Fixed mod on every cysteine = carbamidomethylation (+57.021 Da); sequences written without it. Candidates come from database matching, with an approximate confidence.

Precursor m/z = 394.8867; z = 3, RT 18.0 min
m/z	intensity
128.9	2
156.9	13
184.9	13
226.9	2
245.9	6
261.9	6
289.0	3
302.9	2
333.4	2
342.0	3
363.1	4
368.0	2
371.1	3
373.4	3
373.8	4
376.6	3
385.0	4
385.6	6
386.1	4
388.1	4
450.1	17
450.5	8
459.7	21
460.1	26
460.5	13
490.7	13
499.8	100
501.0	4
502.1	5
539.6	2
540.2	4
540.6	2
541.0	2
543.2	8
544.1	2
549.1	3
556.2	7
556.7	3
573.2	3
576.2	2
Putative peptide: ALVTDKGDHVK
Match confidence: likely, 80%
Observed mass: 1181.638 Da
Interpreted peaks: y9²⁺ at 499.8 | b9-H2O²⁺ at 460.1 | y8²⁺ at 450.1 | y9-H2O²⁺ at 490.7 | a2 at 156.9 | b2 at 184.9 | y10²⁺ at 556.2 | y2 at 245.9 | b4 at 385.0 | y6²⁺ at 342.0

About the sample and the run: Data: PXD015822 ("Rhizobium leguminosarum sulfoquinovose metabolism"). The sample was obtained from Rhizobium cf. leguminosarum. Conditions of this sample: material: whole cell lysate; treatment: sulfoquinovose. The digesting enzyme was trypsin. Instrument and fragmentation method: LTQ Orbitrap Elite, CID. The fragment scans are low resolution (about ±0.5 m/z).